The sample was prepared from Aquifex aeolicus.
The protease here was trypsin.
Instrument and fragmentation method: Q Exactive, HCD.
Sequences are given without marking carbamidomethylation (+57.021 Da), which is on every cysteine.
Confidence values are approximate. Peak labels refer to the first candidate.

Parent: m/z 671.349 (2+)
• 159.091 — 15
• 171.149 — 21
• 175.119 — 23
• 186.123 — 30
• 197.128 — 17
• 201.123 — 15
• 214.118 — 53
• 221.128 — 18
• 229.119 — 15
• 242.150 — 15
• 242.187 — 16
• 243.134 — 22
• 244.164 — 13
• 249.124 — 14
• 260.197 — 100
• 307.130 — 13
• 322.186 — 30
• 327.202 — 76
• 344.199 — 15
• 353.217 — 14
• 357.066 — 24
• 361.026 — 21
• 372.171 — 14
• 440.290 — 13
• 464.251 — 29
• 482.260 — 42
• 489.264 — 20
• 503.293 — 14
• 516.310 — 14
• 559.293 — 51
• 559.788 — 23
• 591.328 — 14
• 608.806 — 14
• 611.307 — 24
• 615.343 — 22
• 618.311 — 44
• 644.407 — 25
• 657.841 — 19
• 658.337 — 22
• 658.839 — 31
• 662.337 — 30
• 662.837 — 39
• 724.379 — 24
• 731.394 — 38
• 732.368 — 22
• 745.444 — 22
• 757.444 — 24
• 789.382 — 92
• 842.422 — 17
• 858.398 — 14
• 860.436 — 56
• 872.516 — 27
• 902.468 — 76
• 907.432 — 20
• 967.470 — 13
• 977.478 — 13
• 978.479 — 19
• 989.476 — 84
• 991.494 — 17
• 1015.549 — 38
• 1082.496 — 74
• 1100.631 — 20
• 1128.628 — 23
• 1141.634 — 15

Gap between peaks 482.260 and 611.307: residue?
The observed gap, 129.047, agrees with the residue mass of glutamate (E), 129.043.

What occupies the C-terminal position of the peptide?
The residue is lysine (K).

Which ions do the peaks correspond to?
[(260.197, "y2 +LK"), (489.264, "y4 +ND"), (618.311, "y5 +E"), (731.394, "y6 +L"), (860.436, "y7 +E"), (989.476, "y8 +E"), (559.293, "y9(2+) +K"), (353.217, "b3 +[-17.0265]-QIK"), (482.260, "b4 +E"), (611.307, "b5 +E"), (724.379, "b6 +L"), (967.470, "b8 +EN"), (1082.496, "b9 +D"), (242.187, "y2-H2O"), (842.422, "y7-H2O"), (464.251, "b4-H2O"), (197.128, "a2"), (662.337, "precursor-H2O(2+)"), (662.837, "precursor-NH3(2+)")]

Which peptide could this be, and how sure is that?
[-17.0265]-QIKEELENDLK, secure, 99%
Likely interfering peptide: NVLIIGGGDGGTLR/2 at m/z 671.38, with y1 175.119, b2 214.118, b3 327.202, y5 503.293, y9 789.382, y10 902.468, y11 1015.549, y12 1128.628